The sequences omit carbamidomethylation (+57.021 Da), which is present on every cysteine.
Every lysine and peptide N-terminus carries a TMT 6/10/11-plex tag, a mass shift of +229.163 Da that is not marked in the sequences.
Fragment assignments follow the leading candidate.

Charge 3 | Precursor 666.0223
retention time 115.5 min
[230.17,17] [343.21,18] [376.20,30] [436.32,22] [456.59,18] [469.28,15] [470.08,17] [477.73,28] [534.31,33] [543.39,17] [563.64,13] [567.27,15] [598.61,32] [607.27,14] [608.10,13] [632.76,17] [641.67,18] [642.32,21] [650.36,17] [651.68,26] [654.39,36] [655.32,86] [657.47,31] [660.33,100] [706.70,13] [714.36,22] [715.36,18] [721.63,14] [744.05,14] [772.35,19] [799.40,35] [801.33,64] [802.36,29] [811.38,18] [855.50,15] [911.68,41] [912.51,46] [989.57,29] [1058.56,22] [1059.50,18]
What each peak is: 343.21 is b1 | 470.08 is y8^2 | 534.31 is y9-H2O^2 | 543.39 is y9^2 | 567.27 is y5 | 598.61 is b9^2 | 607.27 is y11^2 | 642.32 is b10^2 | 654.39 is b4 | 660.33 is p-H2O^3 | 714.36 is y6 | 744.05 is b12^2 | 801.33 is y7 | 802.36 is y7 iso1 | 911.68 is b15^2 | 1058.56 is b8 | 1059.50 is b8 iso1
Possible identities:
1. LLTPEGAFHSFGYTAR | 99%
Calculated monoisotopic mass: 1995.0417 Da; Source protein: Heat shock 70 kDa protein 12B (HSPA12B, Q96MM6); Measured neutral mass: 1995.045 Da; Order not fixed by the main ion series: L2-P4, G6-A7, Y13-A15

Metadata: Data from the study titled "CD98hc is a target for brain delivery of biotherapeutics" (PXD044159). The sample under study is from Homo sapiens. Digestion of the proteins employed trypsin. Instrument: Orbitrap Fusion, CID. Fragments were measured at unit resolution, so match them within 0.5 m/z.